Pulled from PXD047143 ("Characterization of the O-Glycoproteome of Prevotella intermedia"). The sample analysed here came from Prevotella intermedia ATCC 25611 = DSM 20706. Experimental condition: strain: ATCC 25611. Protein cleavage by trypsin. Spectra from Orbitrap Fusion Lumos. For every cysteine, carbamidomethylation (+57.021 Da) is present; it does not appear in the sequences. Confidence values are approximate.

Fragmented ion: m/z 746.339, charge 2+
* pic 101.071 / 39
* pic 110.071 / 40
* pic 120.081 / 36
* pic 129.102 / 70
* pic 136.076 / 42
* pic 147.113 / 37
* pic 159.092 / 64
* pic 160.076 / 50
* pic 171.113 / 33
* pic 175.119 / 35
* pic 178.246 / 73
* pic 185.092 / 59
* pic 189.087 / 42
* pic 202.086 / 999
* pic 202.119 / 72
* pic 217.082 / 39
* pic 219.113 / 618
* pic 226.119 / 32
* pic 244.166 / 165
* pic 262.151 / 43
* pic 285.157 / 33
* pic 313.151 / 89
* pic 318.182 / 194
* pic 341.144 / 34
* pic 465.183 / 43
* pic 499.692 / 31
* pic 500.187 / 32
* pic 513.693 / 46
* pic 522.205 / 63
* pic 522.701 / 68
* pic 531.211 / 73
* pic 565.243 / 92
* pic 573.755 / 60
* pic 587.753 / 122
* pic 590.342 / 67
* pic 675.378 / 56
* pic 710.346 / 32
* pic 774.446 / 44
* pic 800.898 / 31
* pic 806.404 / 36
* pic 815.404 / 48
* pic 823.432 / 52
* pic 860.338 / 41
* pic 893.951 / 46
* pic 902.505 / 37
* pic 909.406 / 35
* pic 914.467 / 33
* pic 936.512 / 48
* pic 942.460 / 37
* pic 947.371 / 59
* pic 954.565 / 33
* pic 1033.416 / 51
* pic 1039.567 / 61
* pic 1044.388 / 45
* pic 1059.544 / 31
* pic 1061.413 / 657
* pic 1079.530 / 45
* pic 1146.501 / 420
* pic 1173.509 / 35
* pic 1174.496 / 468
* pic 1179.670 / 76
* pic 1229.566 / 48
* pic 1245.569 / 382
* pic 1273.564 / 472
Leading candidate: SEDERENSNIIW
Match confidence: 0.90
Close rivals: none in contention
Modified residues: none
Elemental formula: C62H94N18O25
Share of listed intensity explained: 34%
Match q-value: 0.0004
Species: Prevotella intermedia
Observed mass: 1490.663 Da
Order taken from the database: S1-E2, D3-N7, I11-W12
Explained peaks: imm. W (159.09), a2 (189.09), b2 (217.08), y2 (318.18), b8-H2O^2 (465.18), b9-H2O^2 (522.21), b9-NH3^2 (522.70), b9^2 (531.21), b10^2 (587.75), b7 (860.34), b8 (947.37), a9 (1033.42), b9-NH3 (1044.39), b9 (1061.41), a10 (1146.50), b10 (1174.50)